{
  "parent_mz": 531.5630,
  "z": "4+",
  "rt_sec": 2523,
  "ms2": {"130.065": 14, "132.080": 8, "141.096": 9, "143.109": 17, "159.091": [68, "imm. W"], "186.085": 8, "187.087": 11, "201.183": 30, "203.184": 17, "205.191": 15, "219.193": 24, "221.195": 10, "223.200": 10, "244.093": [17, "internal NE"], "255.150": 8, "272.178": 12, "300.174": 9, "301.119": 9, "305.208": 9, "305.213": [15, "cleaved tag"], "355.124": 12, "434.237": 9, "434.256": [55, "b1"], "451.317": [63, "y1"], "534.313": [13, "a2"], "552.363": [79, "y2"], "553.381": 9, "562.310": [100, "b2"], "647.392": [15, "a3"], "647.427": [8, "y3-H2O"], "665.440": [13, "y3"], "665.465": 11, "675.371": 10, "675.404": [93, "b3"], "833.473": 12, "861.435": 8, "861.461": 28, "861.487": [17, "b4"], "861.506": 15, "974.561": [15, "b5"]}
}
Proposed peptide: [iTRAQ8plex]-EQLWLANEGLITK[iTRAQ8plex], almost certain
Chemical formula: C83[13C]14H159N23[15N]2O27
Precursor error: -0.9 ppm
Explained intensity: 63%
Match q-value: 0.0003
From protein: IQ motif containing GTPase activating protein 1 (IQGAP1, A0ABI7Y4J9)
Residues whose order the peaks leave open: A6-L10

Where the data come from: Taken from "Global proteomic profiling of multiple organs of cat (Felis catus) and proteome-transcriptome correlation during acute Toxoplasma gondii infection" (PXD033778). The sample analysed here came from Felis catus. Experimental condition: time: 7 days post-infection. Protease: trypsin. The mass spectrometer was TripleTOF 5600.